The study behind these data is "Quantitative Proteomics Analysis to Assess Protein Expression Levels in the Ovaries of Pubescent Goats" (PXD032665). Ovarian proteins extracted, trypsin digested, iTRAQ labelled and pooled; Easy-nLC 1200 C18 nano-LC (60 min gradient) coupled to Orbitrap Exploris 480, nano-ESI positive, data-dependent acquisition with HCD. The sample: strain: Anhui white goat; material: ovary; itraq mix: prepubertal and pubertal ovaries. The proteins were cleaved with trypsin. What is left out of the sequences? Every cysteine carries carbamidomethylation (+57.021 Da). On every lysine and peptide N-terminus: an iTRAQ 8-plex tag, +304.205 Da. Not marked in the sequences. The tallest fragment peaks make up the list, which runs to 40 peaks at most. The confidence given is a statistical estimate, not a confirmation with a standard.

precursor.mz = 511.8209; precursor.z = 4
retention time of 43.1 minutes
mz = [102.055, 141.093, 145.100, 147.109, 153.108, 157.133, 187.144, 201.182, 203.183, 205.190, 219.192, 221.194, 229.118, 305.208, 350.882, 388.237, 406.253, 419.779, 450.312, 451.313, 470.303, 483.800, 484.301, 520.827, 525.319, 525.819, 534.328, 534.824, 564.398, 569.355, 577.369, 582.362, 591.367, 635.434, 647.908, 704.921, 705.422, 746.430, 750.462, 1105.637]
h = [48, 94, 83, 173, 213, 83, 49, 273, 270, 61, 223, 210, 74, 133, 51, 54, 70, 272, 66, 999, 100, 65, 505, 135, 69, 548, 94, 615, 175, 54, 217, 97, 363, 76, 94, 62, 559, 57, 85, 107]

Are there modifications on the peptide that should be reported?
Nope.

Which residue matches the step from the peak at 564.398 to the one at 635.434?
The gap is 71.036, which matches alanine (A), residue mass 71.037.

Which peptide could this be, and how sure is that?
TKETLLDAIK 0.99

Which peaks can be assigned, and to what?
y1: 451.313
b4^2: 534.824
b7^2: 705.422
b4-H2O^2: 525.819
b3^2: 484.301
b5^2: 591.367
b2^2: 419.779
y2: 564.398
tag ion: 305.208
b5-H2O^2: 582.362
b6^2: 647.908
y4: 750.462
y3: 635.434
internal LD: 229.118
b1: 406.253
Imm-E: 102.055

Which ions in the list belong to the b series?
b1, b2, b3, b4, b5, b6 and b7.

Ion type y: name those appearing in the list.
y1, y2, y3 and y4.

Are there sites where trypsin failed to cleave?
Number missed: 1, directly after K2.